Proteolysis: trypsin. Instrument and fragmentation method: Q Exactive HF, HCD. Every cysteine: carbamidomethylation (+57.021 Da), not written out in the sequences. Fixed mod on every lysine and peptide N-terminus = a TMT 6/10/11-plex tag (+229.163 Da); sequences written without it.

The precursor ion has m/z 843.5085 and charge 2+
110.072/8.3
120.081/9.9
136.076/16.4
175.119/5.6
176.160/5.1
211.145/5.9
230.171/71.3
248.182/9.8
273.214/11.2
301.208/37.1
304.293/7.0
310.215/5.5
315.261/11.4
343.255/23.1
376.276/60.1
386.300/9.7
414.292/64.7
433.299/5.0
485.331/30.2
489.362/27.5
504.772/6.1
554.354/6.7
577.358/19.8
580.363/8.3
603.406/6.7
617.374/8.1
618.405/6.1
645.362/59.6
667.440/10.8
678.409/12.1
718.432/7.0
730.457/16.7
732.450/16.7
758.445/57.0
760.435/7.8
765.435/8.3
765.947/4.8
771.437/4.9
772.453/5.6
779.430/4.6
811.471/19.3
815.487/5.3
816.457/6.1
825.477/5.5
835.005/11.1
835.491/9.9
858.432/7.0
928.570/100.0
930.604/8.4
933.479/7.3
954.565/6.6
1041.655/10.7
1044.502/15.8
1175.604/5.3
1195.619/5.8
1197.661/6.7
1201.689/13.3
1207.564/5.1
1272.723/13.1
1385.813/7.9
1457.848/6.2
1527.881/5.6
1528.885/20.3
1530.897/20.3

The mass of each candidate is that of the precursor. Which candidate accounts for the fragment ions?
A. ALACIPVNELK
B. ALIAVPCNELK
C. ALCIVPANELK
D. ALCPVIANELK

Answer: A

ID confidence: 99%
Annotation: y1 (376.276), y2 (489.362), y3 (618.405), y4 (732.450), y6 (928.570), y7 (1041.655), y8 (1201.689), y9 (1272.723), y10 (1385.813), b1 (301.208), b2 (414.292), b3 (485.331), b4 (645.362), b5 (758.445), b7 (954.565), b9 (1197.661), a1 (273.214), a2 (386.300), IP internal (211.145), IPV internal (310.215), cleaved tag (230.171)